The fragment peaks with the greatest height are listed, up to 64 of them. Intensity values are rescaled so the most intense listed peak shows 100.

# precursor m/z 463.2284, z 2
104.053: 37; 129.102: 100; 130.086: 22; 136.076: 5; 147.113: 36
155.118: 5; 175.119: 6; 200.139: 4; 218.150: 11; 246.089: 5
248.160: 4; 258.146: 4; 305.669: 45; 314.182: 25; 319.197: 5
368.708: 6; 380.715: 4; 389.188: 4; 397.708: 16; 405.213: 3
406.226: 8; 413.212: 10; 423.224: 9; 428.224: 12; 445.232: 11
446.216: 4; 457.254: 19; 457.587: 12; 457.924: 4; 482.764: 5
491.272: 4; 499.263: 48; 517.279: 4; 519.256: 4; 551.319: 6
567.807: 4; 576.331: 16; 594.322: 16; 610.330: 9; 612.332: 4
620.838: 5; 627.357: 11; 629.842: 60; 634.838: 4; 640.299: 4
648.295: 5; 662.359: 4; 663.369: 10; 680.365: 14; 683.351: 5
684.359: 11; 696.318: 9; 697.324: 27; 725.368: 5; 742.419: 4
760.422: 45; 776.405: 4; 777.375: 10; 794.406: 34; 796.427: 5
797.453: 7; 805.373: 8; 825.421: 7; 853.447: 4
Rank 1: MNEKFEK
Certainty: 0.99
Modifications: none; Matched intensity: 36%; Backbone bonds with an ion: 5 of 6; Protein's organism: Cellulophaga lytica; Residues whose order the peaks leave open: F5-E6
Marked peaks:
104.053: 37 <Imm-M>; 129.102: 100 <y1-H2O>; 130.086: 22 <y1-NH3>; 136.076: 5 <?>; 147.113: 36 <y1>
155.118: 5 <?>; 175.119: 6 <?>; 200.139: 4 <?>; 218.150: 11 <?>; 246.089: 5 <b2>
248.160: 4 <?>; 258.146: 4 <y2-H2O>; 305.669: 45 <?>; 314.182: 25 <?>; 319.197: 5 <?>
368.708: 6 <?>; 380.715: 4 <?>; 389.188: 4 <y6-NH3^2>; 397.708: 16 <y6^2>; 405.213: 3 <y3-H2O>
406.226: 8 <?>; 413.212: 10 <?>; 423.224: 9 <y3>; 428.224: 12 <?>; 445.232: 11 <?>
446.216: 4 <?>; 457.254: 19 <?>; 457.587: 12 <?>; 457.924: 4 <?>; 482.764: 5 <?>
491.272: 4 <?>; 499.263: 48 <?>; 517.279: 4 <?>; 519.256: 4 <NEKF internal>; 551.319: 6 <y4>
567.807: 4 <?>; 576.331: 16 <?>; 594.322: 16 <?>; 610.330: 9 <?>; 612.332: 4 <?>
620.838: 5 <?>; 627.357: 11 <?>; 629.842: 60 <?>; 634.838: 4 <?>; 640.299: 4 <?>
648.295: 5 <?>; 662.359: 4 <y5-H2O>; 663.369: 10 <?>; 680.365: 14 <y5>; 683.351: 5 <?>
684.359: 11 <?>; 696.318: 9 <?>; 697.324: 27 <?>; 725.368: 5 <?>; 742.419: 4 <?>
760.422: 45 <?>; 776.405: 4 <y6-H2O>; 777.375: 10 <y6-NH3>; 794.406: 34 <y6>; 796.427: 5 <?>
797.453: 7 <?>; 805.373: 8 <?>; 825.421: 7 <?>; 853.447: 4 <?>

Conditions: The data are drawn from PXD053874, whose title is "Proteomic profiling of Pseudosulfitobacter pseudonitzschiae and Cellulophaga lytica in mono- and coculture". The study's record names Cellulophaga lytica and Pseudosulfitobacter pseudonitzschiae. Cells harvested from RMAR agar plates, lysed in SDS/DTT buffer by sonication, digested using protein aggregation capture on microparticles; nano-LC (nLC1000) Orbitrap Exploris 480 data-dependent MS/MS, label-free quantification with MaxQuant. Conditions of this sample: material: cells from agar colonies; medium: RMAR agar (1.2% agar). The enzyme used for digestion was trypsin. The measurements used Orbitrap Exploris 480 as the mass spectrometer and HCD for fragmentation.